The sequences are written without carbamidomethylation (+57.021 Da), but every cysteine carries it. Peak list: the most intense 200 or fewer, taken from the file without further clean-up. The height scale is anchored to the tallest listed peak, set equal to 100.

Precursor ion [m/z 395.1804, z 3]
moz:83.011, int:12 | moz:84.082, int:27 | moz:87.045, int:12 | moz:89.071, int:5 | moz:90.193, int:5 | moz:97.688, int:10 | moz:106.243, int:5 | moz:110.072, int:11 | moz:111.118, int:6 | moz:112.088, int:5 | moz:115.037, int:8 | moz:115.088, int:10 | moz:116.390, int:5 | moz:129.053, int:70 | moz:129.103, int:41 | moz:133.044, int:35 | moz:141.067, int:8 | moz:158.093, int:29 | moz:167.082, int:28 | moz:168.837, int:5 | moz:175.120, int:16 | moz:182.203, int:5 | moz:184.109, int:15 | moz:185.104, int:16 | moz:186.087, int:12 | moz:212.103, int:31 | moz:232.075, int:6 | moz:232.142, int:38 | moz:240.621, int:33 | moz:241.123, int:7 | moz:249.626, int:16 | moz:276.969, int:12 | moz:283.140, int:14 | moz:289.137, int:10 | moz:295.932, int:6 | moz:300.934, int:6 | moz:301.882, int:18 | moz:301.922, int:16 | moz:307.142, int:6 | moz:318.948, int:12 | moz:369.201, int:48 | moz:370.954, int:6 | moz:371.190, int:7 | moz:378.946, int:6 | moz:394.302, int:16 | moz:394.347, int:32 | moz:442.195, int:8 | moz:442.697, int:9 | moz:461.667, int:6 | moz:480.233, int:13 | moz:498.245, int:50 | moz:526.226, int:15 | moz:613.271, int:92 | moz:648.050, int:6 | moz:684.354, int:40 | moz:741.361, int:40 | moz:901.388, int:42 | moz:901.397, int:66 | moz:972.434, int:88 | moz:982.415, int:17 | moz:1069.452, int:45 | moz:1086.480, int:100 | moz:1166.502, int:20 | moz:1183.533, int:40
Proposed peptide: PNACKDEHGR (high)
Modifications: only the fixed ones | Precursor error: -0.5 ppm | Explained intensity: 64% | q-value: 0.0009
Fragment assignments:
ion	m/z
immonium K-17	84.082
immonium H	110.072
immonium R-17	112.088
immonium C(cam)	133.044
y1-17	158.093
y1	175.120
a2	184.109
y3^2	185.104
internal NA	186.087
b2	212.103
internal AC	232.075
y2	232.142
y4-18^2	240.621
y4-18^2 iso1	241.123
y4^2	249.626
b3	283.140
internal CK	289.137
y5^2	307.142
y3	369.201
y6^2	371.190
y7-18^2	442.195
y4-18	480.233
y4	498.245
y5	613.271
y6	741.361
y7	901.397
y8	972.434
y9-17	1069.452
y9	1086.480
precursor	1183.533

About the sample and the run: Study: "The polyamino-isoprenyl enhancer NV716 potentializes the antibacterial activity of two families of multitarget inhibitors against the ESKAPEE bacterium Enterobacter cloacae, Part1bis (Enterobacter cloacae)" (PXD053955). Source organism: Enterobacter cloacae. Recorded for this sample: strain: ATCC 23355; material: cell lysate; extract: streptavidin enrichment of click-labelled proteins. Digested with trypsin. Instrument of acquisition: Q Exactive Plus. The peak lists were processed by MaxQuant, which moves fragments of known charge to their 1+ m/z.